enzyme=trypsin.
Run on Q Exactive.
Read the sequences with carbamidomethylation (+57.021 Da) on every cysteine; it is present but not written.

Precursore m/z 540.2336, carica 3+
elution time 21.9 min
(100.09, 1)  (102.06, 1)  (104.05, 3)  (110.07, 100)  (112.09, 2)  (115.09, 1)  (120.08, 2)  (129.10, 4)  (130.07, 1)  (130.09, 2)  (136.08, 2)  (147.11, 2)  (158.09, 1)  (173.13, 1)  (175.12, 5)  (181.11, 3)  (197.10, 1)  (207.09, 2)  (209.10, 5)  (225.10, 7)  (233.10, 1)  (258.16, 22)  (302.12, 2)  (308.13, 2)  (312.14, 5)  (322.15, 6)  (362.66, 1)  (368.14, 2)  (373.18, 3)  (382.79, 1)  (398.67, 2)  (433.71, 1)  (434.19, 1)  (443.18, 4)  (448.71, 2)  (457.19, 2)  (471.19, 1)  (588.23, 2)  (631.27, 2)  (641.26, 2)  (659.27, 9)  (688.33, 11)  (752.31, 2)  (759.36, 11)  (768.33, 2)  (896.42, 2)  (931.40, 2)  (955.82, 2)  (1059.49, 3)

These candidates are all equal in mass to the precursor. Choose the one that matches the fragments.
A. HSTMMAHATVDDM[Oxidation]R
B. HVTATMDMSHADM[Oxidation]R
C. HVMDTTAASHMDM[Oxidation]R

Choice A (HSTMMAHATVDDM[Oxidation]R). How many b and y ions does each candidate match? 8 for A, 3 for B and 2 for C.

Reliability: almost certain, 99%
Interpreted peaks: Imm-M (104.05), Imm-H (110.07), Imm-R-NH3 (112.09), y1-NH3 (158.09), y1 (175.12), AH-CO internal (181.11), a2 (197.10), b2-H2O (207.09), AH internal (209.10), b2 (225.10), TM internal (233.10), y2-CH4SO (258.16), b3-H2O (308.13), y2 (322.15), b7 2+ (398.67), b8 2+ (434.19), b4 (457.19), MMAH internal (471.19), b5 (588.23), a6 (631.27), b6-H2O (641.26), b6 (659.27), y6-CH4SO (688.33), y7-CH4SO (759.36)